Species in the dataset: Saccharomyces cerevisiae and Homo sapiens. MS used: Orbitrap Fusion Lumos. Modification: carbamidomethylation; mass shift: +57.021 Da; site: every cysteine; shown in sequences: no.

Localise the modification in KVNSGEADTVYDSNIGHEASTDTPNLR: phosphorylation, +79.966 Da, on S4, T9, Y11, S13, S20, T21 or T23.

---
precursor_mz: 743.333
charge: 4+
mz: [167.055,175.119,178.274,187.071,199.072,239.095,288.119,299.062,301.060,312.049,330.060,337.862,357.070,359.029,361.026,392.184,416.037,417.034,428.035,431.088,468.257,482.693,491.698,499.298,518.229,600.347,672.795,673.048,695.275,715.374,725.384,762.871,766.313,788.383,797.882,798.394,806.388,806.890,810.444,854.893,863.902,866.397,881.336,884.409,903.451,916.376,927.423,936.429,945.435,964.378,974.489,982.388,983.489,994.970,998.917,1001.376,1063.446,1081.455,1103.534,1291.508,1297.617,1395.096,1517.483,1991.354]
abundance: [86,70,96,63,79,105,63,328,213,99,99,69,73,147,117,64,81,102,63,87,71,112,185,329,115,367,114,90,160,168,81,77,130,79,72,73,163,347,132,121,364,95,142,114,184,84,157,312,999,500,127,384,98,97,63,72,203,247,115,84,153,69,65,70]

S4 fits b6 at 695.275, b7 at 766.313 and b8 at 881.336; the alternative, T9, fails to. The ions y17²⁺ at 945.435, b9 at 982.388 and b10 at 1081.455 fit S4 and not Y11. The ions y16²⁺ at 863.902, y17²⁺ at 945.435 and b9 at 982.388 fit S4 and not S13. The site turns out to be S4: KVNS[Phospho]GEADTVYDSNIGHEASTDTPNLR.

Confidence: near certain
Explained peaks:
- y17²⁺, 945.435
- b9-H2O, 964.378
- b9, 982.388
- y5, 600.347
- y16²⁺, 863.902
- y4, 499.298
- y17-H2O²⁺, 936.429
- b10, 1081.455
- b10-H2O, 1063.446
- b9²⁺, 491.698
- y8, 903.451
- y6, 715.374
- y15²⁺, 806.388
- b6, 695.275
- y12, 1297.617
- b8, 881.336
- b7, 766.313
- y9, 974.489
- y16-H2O²⁺, 854.893
- y10, 1103.534
- b9-H3PO4, 884.409
- b9-H2O²⁺, 482.693
- y18²⁺, 994.970
- y14²⁺, 762.871
- y15-NH3²⁺ isotope, 798.394
- y15-NH3²⁺, 797.882
- b5-H3PO4, 468.257
- y1, 175.119
- b8-H3PO4²⁺, 392.184
- int. GE, 187.071
- int. ADT, 288.119
- b18²⁺, 998.917